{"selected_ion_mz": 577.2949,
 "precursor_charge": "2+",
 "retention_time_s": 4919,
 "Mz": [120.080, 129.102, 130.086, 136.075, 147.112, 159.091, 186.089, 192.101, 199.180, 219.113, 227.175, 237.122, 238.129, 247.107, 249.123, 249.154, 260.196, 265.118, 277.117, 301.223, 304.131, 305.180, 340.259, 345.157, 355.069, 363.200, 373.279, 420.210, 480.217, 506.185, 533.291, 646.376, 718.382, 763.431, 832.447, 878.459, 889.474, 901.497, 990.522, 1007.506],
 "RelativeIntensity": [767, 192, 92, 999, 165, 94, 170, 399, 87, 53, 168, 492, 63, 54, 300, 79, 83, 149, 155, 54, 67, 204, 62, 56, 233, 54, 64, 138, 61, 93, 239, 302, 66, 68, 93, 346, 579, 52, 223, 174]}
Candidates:
1. YTGWLLDGTK [0.99]
Mods: none | Mass error: -5.4 ppm | Matched intensity: 56% | Cleavages seen: 8 of 9 | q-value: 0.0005 | Measured neutral mass: 1152.575 Da | Residues the ladder does not order: G8-T9
Fragment ions: {"129.102": "y1-18", "130.086": "y1-17", "136.075": "Y immonium", "147.112": "y1", "159.091": "W immonium", "199.180": "internal LL-28", "227.175": "internal LL", "237.122": "a2", "247.107": "b2-18", "265.118": "b2", "304.131": "b3-18", "305.180": "y3", "345.157": "internal TGW", "420.210": "y4", "533.291": "y5", "646.376": "y6", "832.447": "y7", "889.474": "y8", "990.522": "y9"}

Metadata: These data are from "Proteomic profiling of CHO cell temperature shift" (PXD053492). The sample was sourced from Cricetulus griseus. Sample conditions: strain: CHO-K1 (monoclonal antibody producing); material: cells; medium: SFM-II; treatment: temperature shift to 31 °C. The digestion used trypsin. Measured on Orbitrap Eclipse (HCD).